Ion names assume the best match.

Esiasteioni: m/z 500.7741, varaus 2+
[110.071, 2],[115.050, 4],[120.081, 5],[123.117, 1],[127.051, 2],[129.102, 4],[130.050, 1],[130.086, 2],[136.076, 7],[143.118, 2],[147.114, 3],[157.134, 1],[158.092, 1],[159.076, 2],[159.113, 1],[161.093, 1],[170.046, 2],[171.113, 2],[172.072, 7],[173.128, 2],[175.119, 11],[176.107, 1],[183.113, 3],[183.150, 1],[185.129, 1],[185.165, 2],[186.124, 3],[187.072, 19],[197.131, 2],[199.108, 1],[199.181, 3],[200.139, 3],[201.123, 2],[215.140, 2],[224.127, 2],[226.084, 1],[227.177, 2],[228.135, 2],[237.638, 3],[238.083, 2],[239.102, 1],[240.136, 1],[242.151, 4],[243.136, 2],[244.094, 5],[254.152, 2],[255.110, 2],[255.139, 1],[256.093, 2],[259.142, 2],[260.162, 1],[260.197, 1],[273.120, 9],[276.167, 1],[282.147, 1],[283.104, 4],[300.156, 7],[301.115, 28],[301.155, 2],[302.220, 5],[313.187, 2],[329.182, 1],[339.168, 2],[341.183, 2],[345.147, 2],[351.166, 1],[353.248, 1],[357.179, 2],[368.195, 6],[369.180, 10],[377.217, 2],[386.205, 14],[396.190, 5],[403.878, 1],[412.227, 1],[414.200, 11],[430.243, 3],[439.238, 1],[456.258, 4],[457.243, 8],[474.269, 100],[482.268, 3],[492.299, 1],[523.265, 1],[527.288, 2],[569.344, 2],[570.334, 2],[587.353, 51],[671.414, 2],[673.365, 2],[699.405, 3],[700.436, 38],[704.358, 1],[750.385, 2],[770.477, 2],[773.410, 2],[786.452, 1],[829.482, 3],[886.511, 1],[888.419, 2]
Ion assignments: 175.119 is y1 +R; 474.269 is y4 +VAE; 237.638 is y4^2; 773.410 is y7 +AVE; 886.511 is y8 +L; 228.135 is b2 +NL; 527.288 is b5 +AVE; 158.092 is y1-17; 456.258 is y4-18; 457.243 is y4-17; 282.147 is b3-17; 200.139 is a2; 300.156 is internal AVE
Best candidate: NLAVEVAER
Estimated probability: 30%
Neutral mass: 999.534 Da

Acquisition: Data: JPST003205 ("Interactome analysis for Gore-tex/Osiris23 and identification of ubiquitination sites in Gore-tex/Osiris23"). The sample comes from Drosophila melanogaster. Sample conditions: strain: Schneider 2 (S2) cells; material: cultured cells; medium: Sf-900II serum-free medium. The protease used was trypsin.